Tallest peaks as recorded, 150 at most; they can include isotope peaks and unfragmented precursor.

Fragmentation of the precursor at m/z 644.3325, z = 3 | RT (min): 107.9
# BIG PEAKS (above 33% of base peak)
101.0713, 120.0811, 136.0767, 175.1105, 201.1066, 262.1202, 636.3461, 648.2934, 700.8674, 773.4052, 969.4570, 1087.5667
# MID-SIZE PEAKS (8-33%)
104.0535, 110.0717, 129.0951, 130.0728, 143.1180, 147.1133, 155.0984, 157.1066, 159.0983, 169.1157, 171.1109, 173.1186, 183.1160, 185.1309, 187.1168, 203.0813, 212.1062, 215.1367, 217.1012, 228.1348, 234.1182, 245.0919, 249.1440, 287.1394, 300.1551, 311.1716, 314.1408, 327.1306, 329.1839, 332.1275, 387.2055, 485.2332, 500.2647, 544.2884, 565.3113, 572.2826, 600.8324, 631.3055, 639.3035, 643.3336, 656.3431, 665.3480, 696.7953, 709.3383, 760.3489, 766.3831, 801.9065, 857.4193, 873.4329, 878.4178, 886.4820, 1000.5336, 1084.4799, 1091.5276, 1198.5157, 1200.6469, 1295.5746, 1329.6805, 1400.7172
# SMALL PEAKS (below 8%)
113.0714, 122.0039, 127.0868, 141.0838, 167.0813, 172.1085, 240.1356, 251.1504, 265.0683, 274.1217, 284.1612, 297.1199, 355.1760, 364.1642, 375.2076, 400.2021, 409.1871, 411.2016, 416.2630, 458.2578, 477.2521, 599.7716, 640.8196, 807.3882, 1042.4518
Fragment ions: 101.07 (imm. Q), 104.05 (imm. M), 110.07 (imm. H), 136.08 (imm. Y), 157.11 (y1-H2O), 183.12 (b2-H2O), 274.12 (int(AMA)), 311.17 (b3-H2O), 329.18 (b3), 332.13 (int(MAE)), 387.21 (y6(2+)), 544.29 (y9(2+)), 565.31 (y4), 600.83 (y10(2+)), 636.35 (y5), 656.34 (y11-H2O(2+)), 665.35 (y11(2+)), 700.87 (y12(2+)), 766.38 (y13(2+)), 773.41 (y6), 801.91 (y14(2+)), 857.42 (y15-NH3(2+)), 886.48 (y7), 1000.53 (y8), 1087.57 (y9), 1200.65 (y10), 1329.68 (y11), 1400.72 (y12)
Rank 1: LSQAMAELSNLHAYNLR - 99%
Modified residues: none
Monoisotopic mass: 1929.9731 Da
Precursor mass error: +1.3 ppm
Intensity explained: 37%
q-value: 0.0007
Protein match: Hemoglobin subunit alpha-D (HBAD, P02001)
Measured neutral mass: 1929.976 Da
Order taken from the database: L1-Q3, Y14-R17

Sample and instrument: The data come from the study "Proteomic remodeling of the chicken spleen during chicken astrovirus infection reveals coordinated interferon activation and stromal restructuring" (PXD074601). The material is from Gallus gallus. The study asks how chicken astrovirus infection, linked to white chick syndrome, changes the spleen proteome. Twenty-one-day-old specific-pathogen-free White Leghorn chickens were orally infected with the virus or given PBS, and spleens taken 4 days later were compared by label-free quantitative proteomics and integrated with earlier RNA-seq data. Experimental condition: strain: specific-pathogen-free White Leghorn; material: spleen; time: 4 days post-infection. Enzymatic digestion was performed using trypsin. Instrument: Q Exactive.